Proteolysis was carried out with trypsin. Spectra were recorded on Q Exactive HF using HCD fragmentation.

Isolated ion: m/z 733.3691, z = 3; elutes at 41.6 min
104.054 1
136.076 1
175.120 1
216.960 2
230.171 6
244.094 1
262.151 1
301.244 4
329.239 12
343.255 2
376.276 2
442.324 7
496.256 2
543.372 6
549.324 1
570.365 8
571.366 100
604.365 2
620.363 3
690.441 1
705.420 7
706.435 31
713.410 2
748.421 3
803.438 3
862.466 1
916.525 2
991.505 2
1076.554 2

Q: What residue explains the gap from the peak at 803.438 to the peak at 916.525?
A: They sit 113.087 apart, and that matches leucine or isoleucine (L/I) (residue mass 113.084).

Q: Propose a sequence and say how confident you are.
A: [TMT6plex]-VYGAQNEMC[Carbamidomethyl]LATQQLSR
Certainty: almost certain

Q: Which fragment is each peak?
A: b(1) 329.24, intact tag 230.17, a(1) 301.24, y(7) 803.44, b(5) 748.42, b(4) 620.36, y(9) 1076.55, b(7) 991.51, y(8) 916.53, y(2) 262.15, b(3) 549.32, y(1) 175.12, b(6) 862.47, imm. Y 136.08, imm. M 104.05

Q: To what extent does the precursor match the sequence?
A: A theoretical m/z of 733.3680 puts the error at +1.5 ppm.

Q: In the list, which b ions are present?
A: b1, b3, b4, b5, b6 and b7.